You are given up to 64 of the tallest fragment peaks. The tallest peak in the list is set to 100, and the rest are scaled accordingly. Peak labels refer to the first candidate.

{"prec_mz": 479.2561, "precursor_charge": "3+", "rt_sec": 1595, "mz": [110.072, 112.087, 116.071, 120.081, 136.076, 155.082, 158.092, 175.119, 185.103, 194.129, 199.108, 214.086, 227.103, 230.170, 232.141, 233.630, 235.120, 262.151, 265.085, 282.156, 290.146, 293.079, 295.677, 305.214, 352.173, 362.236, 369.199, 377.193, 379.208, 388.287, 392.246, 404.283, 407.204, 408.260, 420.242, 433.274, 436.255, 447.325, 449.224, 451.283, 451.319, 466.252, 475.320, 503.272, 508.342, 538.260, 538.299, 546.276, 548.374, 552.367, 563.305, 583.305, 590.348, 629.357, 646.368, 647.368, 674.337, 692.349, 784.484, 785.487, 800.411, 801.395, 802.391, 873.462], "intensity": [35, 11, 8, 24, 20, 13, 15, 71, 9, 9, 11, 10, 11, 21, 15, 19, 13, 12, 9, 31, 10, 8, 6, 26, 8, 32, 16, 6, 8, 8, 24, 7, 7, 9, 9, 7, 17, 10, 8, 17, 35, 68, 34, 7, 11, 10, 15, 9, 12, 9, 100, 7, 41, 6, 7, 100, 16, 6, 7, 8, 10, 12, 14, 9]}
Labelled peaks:
  175.119 y1 +R
  232.141 y2 +G
  369.199 y3 +H
  185.103 y3++
  466.252 y4 +P
  233.630 y4++
  563.305 y5 +P
  282.156 y5++
  692.349 y6 +E
  362.236 b1 +[+304.2071]-G
  475.320 b2 +L
  590.348 b3 +D
  647.368 b4 +G
  873.462 b6 +PE
  158.092 y1-NH3
  352.173 y3-NH3
  449.224 y4-NH3
  546.276 y5-NH3
  674.337 y6-H2O
  629.357 b4-H2O
  447.325 a2
  155.082 int. GP
  199.108 int. PE-CO
  227.103 int. PE
  235.120 int. PH
  110.072 H immonium
  112.087 R-NH3 immonium
  305.214 cleaved tag
Best candidate: [+304.2071]-GLDGPEPPHGR
Confidence in the match: 90%
Other contenders: nothing close
Modifications: a TMTpro tag on the N-terminus; Error: -5.2 ppm; Stretches of unproven order: none

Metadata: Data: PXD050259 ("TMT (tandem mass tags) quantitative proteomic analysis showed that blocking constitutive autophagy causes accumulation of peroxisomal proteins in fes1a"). The sample was sourced from Arabidopsis thaliana. Experimental condition: material: seedlings; medium: MS solid medium. Proteolytic enzyme: trypsin. These are HCD spectra acquired on Q Exactive HF.